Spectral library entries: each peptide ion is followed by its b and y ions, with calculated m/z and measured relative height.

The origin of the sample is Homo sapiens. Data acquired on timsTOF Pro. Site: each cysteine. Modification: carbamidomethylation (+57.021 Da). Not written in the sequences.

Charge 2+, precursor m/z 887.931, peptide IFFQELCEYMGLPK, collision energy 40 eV
244.1656[22] <y2>,261.1598[42] <b2>,
357.2496[55] <y3>,408.2282[64] <b3>,
414.2711[63] <y4>,536.2867[100] <b4>,
545.3116[25] <y5>,778.4134[53] <b6>,
837.4175[43] <y7>,997.4482[35] <y8>,
1110.5322[43] <y9>,1239.5748[74] <y10>,
1361.5905[33] <b10>

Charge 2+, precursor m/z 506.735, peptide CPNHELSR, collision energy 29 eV
372.1336[52] <b3>,375.2350[38] <y3>,
504.2776[100] <y4>,509.1925[64] <b4>,
641.3365[55] <y5>,751.3192[27] <b6>,
755.3795[18] <y6>,852.4323[9] <y7>

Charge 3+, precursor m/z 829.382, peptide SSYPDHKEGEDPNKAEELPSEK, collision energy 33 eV
460.2402[83] <y4>,550.2144[49] <b5>,
621.3223[70] <y11 2+>,815.3682[19] <b7>,
828.3685[100] <b15 2+>,968.9660[66] <y17 2+>,
1013.9531[51] <b18 2+>,1075.0059[79] <y19 2+>,
1245.5018[43] <b11>

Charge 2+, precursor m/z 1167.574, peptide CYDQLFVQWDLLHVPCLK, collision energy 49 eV
420.2275[16] <y3>,439.1282[28] <b3>,
517.2803[100] <y4>,567.1868[32] <b4>,
616.3487[35] <y5>,680.2708[30] <b5>,
753.4076[40] <y6>,827.3392[17] <b6>,
866.4917[16] <y7>,926.4077[6] <b7>,
979.5757[16] <y8>,1054.4662[7] <b8>,
1094.6027[6] <y9>,1240.5455[33] <b9>,
1280.6820[14] <y10>,1408.7406[16] <y11>,
1581.7406[7] <b12>

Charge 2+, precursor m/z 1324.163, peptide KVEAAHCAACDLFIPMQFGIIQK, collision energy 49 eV
388.2554[100] <y3>,499.2875[22] <b5>,
558.3610[22] <y5>,636.3464[82] <b6>,
705.4294[100] <y6>,796.3770[22] <b7>,
1061.5812[49] <y9>,1326.5929[41] <b12>,
1473.6614[20] <b13>